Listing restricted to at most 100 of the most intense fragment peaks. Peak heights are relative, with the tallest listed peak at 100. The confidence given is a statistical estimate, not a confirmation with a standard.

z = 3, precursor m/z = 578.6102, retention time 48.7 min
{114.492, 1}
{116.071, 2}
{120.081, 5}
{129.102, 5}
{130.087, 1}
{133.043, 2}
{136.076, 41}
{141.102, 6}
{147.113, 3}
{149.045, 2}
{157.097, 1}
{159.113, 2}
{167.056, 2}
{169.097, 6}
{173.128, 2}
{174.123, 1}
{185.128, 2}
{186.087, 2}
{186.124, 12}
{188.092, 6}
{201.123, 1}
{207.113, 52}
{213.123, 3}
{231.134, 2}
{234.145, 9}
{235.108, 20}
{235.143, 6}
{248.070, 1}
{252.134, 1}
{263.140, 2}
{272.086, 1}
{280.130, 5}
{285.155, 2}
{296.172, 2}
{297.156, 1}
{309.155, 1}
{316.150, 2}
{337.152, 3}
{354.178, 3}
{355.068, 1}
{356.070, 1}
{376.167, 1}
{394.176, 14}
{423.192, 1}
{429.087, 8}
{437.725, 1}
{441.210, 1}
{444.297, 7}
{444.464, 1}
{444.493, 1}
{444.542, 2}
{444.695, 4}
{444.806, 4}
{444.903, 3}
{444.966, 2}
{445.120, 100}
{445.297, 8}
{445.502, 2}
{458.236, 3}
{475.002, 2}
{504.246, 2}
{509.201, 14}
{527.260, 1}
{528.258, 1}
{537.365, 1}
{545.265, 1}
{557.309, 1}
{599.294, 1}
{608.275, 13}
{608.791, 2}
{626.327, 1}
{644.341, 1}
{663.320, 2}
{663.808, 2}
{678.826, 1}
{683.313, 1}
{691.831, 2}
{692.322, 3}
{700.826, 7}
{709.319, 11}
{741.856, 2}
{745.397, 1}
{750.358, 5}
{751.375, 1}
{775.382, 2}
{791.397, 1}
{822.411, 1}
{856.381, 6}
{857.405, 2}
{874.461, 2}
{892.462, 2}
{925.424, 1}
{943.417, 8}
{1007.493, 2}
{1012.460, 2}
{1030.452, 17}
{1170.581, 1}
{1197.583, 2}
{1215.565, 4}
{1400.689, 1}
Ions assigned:
  147.11 y1
  234.15 y2
  394.18 y3
  509.20 y4
  608.28 y5
  709.32 y6
  856.38 y7
  943.42 y8
  1030.45 y9
  1215.57 y10
  700.83 y12^2+
  750.36 y13^2+
  235.11 b2
  791.40 b7
  129.10 y1-H2O
  130.09 y1-NH3
  376.17 y3-H2O
  663.81 y11-NH3^2+
  1007.49 b9-H2O
  504.25 b9-H2O^2+
  207.11 a2
  157.10 internal-VG
  173.13 internal-TV-CO
  186.09 internal-GQ
  201.12 internal-TV
  235.14 internal-YV-CO
  248.07 internal-C(cam)S
  263.14 internal-YV
  285.16 internal-VGQ
  316.15 internal-TVD
  423.19 internal-SSFT
  458.24 internal-GQK(cam)S
  120.08 imm(F)
  133.04 imm(C(cam))
  136.08 imm(Y)
Possible identities:
#1 AYVGQK(cam)SSFTVDC(cam)SK [90%]
Explained intensity: 51%; Cleavages seen: 12 of 14; Source protein: Filamin-A (FLNA, P21333); Protein's organism: Homo sapiens; Measured neutral mass: 1732.809 Da; Residues whose order the peaks leave open: A1-Y2, G4-Q5

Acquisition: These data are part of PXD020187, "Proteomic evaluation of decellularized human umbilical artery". The sample was prepared from Homo sapiens. Experimental condition: material: umbilical artery; treatment: decellularized (CHAPS then SDS detergent). The protein sample was treated with trypsin for digestion. These are HCD spectra acquired on LTQ.